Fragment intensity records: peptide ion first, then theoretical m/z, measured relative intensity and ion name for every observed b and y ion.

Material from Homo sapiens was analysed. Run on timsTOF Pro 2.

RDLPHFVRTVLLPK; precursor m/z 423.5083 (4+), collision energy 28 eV
[244.17,559] (y2)
[272.14,160] (b2)
[310.17,545] (b5^2)
[383.70,348] (b6^2)
[385.22,788] (b3)
[413.78,664] (y7^2)
[433.24,775] (b7^2)
[482.27,431] (b4)
[536.85,747] (y9^2)
[561.81,412] (b9^2)
[605.38,660] (y10^2)
[611.35,857] (b10^2)
[619.33,188] (b5)
[653.90,999] (y11^2)
[667.89,490] (b11^2)
[724.43,664] (b12^2)
[766.40,170] (b6)
[865.47,426] (b7)
[1072.69,55] (y9)

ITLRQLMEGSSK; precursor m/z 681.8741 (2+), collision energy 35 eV
[507.24,999] (y5)
[612.38,659] (b5)
[638.28,434] (y6)
[725.47,391] (b6)
[751.37,449] (y7)
[856.51,304] (b7)
[879.42,384] (y8)
[985.55,413] (b8)
[1042.57,311] (b9)
[1129.60,166] (b10)
[1148.61,869] (y10)
[1216.64,159] (b11)

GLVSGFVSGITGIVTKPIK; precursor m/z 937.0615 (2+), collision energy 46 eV
[270.18,532] (b3)
[357.21,357] (b4)
[357.25,970] (y3)
[485.34,642] (y4)
[561.30,671] (b6)
[586.39,423] (y5)
[660.37,999] (b7)
[685.46,583] (y6)
[747.40,539] (b8)
[798.54,445] (y7)
[804.43,569] (b9)
[855.57,379] (y8)
[917.51,554] (b10)
[956.61,890] (y9)
[1018.56,211] (b11)
[1069.70,430] (y10)
[1075.58,518] (b12)
[1126.72,685] (y11)
[1213.75,846] (y12)
[1287.73,190] (b14)
[1312.82,423] (y13)
[1516.91,226] (y15)

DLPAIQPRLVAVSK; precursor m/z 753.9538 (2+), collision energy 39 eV
[503.32,271] (y5)
[869.56,999] (y8)
[997.62,777] (y9)
[1103.66,259] (b10)
[1110.70,888] (y10)
[1273.76,395] (b12)
[1278.79,530] (y12)
[1360.79,617] (b13)

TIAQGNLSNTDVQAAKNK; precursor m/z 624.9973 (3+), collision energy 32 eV
[389.25,311] (y3)
[460.29,642] (y4)
[471.26,255] (b5)
[531.32,398] (y5)
[588.30,627] (y11^2)
[659.38,285] (y6)
[730.38,398] (y14^2)
[758.45,403] (y7)
[794.41,617] (y15^2)
[829.93,999] (y16^2)
[873.48,194] (y8)
[974.53,321] (y9)
[1088.57,367] (y10)
[1175.60,224] (y11)

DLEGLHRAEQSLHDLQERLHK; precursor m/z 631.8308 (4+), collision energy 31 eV
[229.12,506] (b2)
[277.18,729] (y4^2)
[358.16,430] (b3)
[411.22,472] (b7^2)
[415.18,282] (b4)
[446.74,468] (b8^2)
[462.27,438] (y7^2)
[511.26,409] (b9^2)
[519.79,325] (y8^2)
[553.36,228] (y4)
[575.29,346] (b10^2)
[588.32,510] (y9^2)
[644.86,194] (y10^2)
[682.40,223] (y5)
[688.38,358] (y11^2)
[743.87,476] (b13^2)
[752.40,734] (y12^2)
[801.39,999] (b14^2)
[810.46,312] (y6)
[852.44,232] (y14^2)
[892.46,447] (b8)
[923.54,362] (y7)
[1038.57,379] (y8)
[1175.63,156] (y9)
[1236.60,299] (b11)
[1349.68,240] (b12)

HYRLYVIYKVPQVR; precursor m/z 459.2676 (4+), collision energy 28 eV
[250.15,363] (y4^2)
[274.19,459] (y2)
[367.19,256] (b5^2)
[402.25,348] (y3)
[416.73,999] (b6^2)
[445.27,508] (y7^2)
[457.23,402] (b3)
[473.27,462] (b7^2)
[499.30,587] (y4)
[570.31,352] (b4)
[598.37,274] (y5)
[726.46,224] (y6)
[733.38,245] (b5)
[832.45,323] (b6)
[889.53,249] (y7)
[945.53,398] (b7)
[1108.59,75] (b8)

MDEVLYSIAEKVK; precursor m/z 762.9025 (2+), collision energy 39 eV
[247.07,284] (b2)
[374.28,747] (y3)
[376.12,974] (b3)
[475.19,999] (b4)
[503.32,434] (y4)
[574.36,228] (y5)
[588.27,519] (b5)
[687.44,540] (y6)
[751.33,498] (b6)
[774.47,750] (y7)
[838.37,185] (b7)
[937.54,949] (y8)
[951.45,455] (b8)
[1022.49,331] (b9)
[1050.62,946] (y9)
[1149.69,188] (y10)
[1151.53,178] (b10)
[1278.73,36] (y11)
[1279.62,274] (b11)
[1393.76,213] (y12)